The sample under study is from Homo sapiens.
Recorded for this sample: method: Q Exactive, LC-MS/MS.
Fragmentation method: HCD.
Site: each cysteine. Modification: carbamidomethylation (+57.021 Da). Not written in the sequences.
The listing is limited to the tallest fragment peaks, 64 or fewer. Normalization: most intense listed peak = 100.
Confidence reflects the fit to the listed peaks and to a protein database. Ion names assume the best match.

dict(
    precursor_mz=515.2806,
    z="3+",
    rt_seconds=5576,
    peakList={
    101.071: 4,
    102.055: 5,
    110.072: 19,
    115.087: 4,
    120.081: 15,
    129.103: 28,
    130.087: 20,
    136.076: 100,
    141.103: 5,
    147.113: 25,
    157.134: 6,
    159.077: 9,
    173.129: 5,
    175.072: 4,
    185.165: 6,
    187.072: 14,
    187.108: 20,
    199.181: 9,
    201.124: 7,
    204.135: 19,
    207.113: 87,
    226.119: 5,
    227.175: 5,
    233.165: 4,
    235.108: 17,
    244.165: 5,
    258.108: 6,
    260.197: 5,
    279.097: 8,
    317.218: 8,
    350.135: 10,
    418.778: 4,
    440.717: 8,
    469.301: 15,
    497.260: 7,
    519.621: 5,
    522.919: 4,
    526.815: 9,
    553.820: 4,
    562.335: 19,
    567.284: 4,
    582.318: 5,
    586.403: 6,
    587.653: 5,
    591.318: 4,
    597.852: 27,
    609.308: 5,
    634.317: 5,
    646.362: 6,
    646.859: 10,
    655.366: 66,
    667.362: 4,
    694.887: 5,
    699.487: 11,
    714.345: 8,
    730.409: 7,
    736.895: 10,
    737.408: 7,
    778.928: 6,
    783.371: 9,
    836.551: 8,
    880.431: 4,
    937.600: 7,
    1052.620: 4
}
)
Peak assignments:
| m/z | ion |
|---|---|
| 147.113 | y1 |
| 204.135 | y2 |
| 317.218 | y3 |
| 586.403 | y5 |
| 699.487 | y6 |
| 836.551 | y7 |
| 418.778 | y7^2 |
| 937.600 | y8 |
| 469.301 | y8^2 |
| 1052.620 | y9 |
| 526.815 | y9^2 |
| 562.335 | y10^2 |
| 597.852 | y11^2 |
| 655.366 | y12^2 |
| 736.895 | y13^2 |
| 235.108 | b2 |
| 350.135 | b3 |
| 129.103 | y1-H2O |
| 130.087 | y1-NH3 |
| 187.108 | y2-NH3 |
| 553.820 | y10-NH3^2 |
| 646.362 | y12-H2O^2 |
| 646.859 | y12-NH3^2 |
| 207.113 | a2 |
| 159.077 | int(DA-CO) |
| 187.072 | int(DA) |
| 199.181 | int(IL-CO) |
| 227.175 | int(IL) |
| 258.108 | int(DAA) |
| 279.097 | int(YD) |
| 110.072 | Imm-H |
| 136.076 | Imm-Y |
Peptide: AYDAADTHLRILGK - confident
Molecular formula: C68H110N20O21 | Monoisotopic mass: 1542.8154 Da | Mass error: +2.9 ppm | Intensity explained: 77% | Backbone bonds with an ion: 12 of 13 | From protein: Guanidinoacetate N-methyltransferase (GAMT, Q14353) | Neutral mass: 1542.820 Da